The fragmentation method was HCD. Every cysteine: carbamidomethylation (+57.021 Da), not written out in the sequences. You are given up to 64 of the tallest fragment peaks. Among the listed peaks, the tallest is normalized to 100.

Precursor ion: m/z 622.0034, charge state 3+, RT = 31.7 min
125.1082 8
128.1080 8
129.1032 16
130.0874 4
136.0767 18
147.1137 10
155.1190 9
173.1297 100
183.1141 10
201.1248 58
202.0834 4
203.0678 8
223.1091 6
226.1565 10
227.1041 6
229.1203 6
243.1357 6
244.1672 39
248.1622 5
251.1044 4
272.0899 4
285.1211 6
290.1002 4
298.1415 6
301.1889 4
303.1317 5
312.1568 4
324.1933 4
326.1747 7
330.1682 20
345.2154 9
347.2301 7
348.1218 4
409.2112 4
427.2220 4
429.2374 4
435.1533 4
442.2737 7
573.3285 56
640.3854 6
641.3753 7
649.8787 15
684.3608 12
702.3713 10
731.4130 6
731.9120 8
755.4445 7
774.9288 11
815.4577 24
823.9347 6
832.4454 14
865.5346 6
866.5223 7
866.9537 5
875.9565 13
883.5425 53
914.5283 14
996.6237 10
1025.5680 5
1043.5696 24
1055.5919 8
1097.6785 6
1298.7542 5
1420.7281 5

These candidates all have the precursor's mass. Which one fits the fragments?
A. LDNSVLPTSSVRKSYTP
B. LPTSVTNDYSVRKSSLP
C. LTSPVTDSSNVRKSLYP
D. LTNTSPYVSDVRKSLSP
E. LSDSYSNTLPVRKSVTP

LSDSYSNTLPVRKSVTP, choice E.

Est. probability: 99%
Annotation: 136.0767 [immonium Y], 173.1297 [a2], 183.1141 [b2-H2O], 201.1248 [b2], 202.0834 [int. SN], 203.0678 [int. SD], 223.1091 [int. SY-CO], 251.1044 [int. SY], 272.0899 [int. SDS-H2O], 285.1211 [int. SNT-H2O], 290.1002 [int. SDS], 298.1415 [b3-H2O], 303.1317 [int. SNT], 442.2737 [y8 2+], 649.8787 [y12 2+], 731.4130 [y13 2+], 731.9120 [y13 2+ iso1], 774.9288 [y14 2+], 823.9347 [y15-NH3 2+], 832.4454 [y15 2+], 865.5346 [y8-H2O], 866.5223 [y8-NH3], 866.9537 [y16-H2O 2+], 875.9565 [y16 2+], 883.5425 [y8], 996.6237 [y9], 1097.6785 [y10], 1298.7542 [y12]